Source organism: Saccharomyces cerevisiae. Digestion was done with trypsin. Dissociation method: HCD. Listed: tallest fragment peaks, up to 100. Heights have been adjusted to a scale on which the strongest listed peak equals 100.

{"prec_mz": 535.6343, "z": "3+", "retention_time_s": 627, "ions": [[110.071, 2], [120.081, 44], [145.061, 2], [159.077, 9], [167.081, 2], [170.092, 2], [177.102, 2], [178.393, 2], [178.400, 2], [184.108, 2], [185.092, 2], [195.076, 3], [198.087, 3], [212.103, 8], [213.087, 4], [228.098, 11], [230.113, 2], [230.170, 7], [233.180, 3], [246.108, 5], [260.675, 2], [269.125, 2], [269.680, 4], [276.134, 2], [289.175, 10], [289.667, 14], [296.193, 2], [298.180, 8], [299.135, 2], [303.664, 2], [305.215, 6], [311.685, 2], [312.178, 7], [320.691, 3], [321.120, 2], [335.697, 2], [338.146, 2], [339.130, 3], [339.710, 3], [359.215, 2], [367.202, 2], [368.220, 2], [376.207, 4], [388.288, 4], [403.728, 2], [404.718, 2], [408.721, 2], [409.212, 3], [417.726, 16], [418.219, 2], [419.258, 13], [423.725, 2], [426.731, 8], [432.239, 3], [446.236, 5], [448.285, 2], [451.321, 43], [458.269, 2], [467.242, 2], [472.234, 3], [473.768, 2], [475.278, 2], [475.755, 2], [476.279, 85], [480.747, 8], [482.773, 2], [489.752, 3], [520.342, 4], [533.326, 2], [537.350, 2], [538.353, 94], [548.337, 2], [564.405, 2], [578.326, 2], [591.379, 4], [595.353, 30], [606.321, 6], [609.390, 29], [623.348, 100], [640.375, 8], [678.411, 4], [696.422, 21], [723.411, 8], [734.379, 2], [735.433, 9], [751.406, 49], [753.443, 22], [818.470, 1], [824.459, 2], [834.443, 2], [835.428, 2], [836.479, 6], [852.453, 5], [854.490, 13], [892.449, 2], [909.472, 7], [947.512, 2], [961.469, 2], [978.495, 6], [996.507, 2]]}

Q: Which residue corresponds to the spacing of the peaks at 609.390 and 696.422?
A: Peak-to-peak difference 87.032; matches serine (S), residue mass 87.032.

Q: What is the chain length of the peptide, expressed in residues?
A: Its length is 10 residues.

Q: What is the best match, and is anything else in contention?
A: [TMTpro]-NGFQTGSASK[TMTpro], very high, 99%

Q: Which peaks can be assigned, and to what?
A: y1 451.321; y2 538.353; y2^2 269.680; y3 609.390; y4 696.422; y5 753.443; y6 854.490; b1 419.258; b2 476.279; b3 623.348; b4 751.406; b5 852.453; b6 909.472; b7 996.507; y2-H2O 520.342; y2-H2O^2 260.675; y3-H2O 591.379; y3-H2O^2 296.193; y4-H2O 678.411; y4-H2O^2 339.710; y5-H2O 735.433; y5-H2O^2 368.220; y6-H2O 836.479; y7-H2O^2 482.773; b2-H2O 458.269; b3-NH3 606.321; b4-NH3 734.379; b5-H2O 834.443; b5-NH3 835.428; b6-NH3 892.449; b7-H2O 978.495; a2 448.285; a3 595.353; a4 723.411; a5 824.459; GS internal 145.061; TG internal 159.077; QT-H2O internal 212.103; TGS-H2O internal 228.098; QT internal 230.113; TGS internal 246.108; FQ internal 276.134; immonium F 120.081; cleaved tag 305.215